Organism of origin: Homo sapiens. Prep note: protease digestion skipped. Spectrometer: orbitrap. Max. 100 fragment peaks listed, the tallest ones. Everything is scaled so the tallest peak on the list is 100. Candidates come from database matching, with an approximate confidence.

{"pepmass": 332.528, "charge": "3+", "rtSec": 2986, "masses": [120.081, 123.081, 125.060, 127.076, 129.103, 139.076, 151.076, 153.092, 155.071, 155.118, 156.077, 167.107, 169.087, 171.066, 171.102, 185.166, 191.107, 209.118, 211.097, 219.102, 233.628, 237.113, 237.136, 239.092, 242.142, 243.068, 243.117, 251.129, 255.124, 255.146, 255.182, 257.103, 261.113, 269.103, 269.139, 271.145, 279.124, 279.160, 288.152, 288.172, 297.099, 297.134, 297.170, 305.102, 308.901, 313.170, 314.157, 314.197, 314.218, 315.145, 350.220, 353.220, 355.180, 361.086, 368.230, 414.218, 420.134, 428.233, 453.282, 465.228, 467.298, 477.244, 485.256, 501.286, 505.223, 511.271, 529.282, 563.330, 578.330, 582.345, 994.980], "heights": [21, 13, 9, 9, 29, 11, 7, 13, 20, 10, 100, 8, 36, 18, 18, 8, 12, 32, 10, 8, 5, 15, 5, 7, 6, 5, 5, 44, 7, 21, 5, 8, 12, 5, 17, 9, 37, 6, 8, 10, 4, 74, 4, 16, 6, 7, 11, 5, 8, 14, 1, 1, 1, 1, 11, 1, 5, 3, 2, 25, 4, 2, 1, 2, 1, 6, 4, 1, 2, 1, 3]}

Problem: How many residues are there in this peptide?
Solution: It has 9 residues.

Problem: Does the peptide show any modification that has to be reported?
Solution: No, nothing to report.

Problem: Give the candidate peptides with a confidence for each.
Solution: KMAPTVLVH
P(correct): 0.99
Could also be: none in contention

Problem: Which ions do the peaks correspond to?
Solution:
- 156.077: y(1)+
- 255.146: y(2)+
- 314.157: b(3)-NH3+
- 368.230: y(3)+
- 313.170: b(3)-H2O+
- 511.271: b(5)-H2O+
- 237.136: y(2)-H2O+
- 243.117: b(2)-NH3+
- 529.282: b(5)+
- 467.298: y(4)+
- 428.233: b(4)+
- 501.286: a(5)+
- 350.220: y(3)-H2O+

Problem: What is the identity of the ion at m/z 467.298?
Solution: The signal at m/z 467.298 is annotated y(4)+: the last 4 residues (VLVH), charge 1+.

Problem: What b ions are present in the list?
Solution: b4 and b5.

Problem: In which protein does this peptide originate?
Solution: BCL-6 corepressor (BCOR, Q6W2J9), residues 460 to 468.